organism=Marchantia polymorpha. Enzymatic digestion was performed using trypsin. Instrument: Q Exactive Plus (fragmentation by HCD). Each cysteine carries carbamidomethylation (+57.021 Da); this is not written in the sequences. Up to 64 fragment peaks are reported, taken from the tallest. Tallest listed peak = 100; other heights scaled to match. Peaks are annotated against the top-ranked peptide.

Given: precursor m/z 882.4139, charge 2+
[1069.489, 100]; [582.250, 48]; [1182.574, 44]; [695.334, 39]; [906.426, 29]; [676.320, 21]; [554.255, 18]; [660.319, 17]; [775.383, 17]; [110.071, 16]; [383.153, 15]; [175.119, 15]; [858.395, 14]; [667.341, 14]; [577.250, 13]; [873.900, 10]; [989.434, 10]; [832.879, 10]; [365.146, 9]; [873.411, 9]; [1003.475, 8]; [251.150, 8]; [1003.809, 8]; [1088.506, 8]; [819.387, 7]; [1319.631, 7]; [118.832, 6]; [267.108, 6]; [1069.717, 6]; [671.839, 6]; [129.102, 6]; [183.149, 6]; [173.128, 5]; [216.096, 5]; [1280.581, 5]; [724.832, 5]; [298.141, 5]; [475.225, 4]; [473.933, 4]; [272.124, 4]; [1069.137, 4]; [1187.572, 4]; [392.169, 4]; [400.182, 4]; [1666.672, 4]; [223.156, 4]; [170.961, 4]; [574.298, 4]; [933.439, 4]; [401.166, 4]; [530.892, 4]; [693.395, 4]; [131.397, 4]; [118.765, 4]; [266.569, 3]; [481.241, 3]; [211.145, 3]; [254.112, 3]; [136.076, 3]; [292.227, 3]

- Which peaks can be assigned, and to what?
  110.071: imm(H)
136.076: imm(Y)
173.128: a2
175.119: y1
223.156: int(HI-CO)
251.150: int(HI)
267.108: int(EH)
298.141: b3-H2O
392.169: y3
554.255: a5
577.250: y5
582.250: b5
660.319: y11²⁺
667.341: a6
676.320: y6
695.334: b6
775.383: y7
832.879: y14²⁺
858.395: b7
873.411: p-H2O²⁺
873.900: p-NH3²⁺
906.426: y8
989.434: b8
1069.489: y9
1088.506: b9
1182.574: y10
1187.572: b10
1319.631: y11

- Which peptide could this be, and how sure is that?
  VTDEHIYMVVNAGCR
Conf.: almost certain
Not ruled out: none

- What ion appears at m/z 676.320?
  For m/z 676.320, the assignment is y6: the last 6 residues (VNAGCR), charge 1+.

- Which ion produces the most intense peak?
  m/z 1069.489 corresponds to y9, i.e. the last 9 residues (YMVVNAGCR), charge 1+.

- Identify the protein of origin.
  Aminomethyltransferase, mitochondrial (AXG93_1474s1190, A0A176WBQ4), residues 565 to 579.

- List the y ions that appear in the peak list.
  y1, y3, y5, y6, y7, y8, y9, y10, y11 and y14.